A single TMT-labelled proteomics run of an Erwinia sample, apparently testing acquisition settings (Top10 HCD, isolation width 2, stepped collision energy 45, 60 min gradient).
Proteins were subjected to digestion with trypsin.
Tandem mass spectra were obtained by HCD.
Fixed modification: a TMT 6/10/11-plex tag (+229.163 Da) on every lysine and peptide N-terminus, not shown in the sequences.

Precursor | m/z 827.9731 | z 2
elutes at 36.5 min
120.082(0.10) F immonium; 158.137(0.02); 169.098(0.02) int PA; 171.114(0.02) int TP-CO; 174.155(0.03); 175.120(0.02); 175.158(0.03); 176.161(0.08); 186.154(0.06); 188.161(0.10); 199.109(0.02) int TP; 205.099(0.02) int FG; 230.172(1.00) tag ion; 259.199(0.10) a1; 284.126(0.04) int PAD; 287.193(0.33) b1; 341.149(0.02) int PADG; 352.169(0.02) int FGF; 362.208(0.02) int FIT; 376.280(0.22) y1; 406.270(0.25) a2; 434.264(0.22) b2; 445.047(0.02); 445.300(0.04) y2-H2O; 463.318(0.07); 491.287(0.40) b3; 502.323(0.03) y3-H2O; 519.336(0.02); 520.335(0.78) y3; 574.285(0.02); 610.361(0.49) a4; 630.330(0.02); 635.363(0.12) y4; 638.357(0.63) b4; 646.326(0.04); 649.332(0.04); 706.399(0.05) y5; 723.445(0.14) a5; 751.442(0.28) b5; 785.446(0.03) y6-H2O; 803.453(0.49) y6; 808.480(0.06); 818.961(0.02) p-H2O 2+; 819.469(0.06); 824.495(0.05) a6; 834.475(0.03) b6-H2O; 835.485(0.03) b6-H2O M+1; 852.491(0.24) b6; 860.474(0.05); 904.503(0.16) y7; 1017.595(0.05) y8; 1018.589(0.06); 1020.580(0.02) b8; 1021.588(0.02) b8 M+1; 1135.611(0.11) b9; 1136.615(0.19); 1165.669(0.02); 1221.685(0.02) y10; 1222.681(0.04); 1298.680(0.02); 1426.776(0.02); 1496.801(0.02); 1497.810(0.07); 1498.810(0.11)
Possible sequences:
1) GFGFITPADGSK | secure
Modifications: only the fixed ones
Molecular formula: C71[13C]8H121N15[15N]2O21
Monoisotopic mass: 1653.9132 Da
Error: +11.1 ppm
Matched intensity: 84%
Bonds covered: 10 of 11
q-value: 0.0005
Precursor neutral mass: 1653.932 Da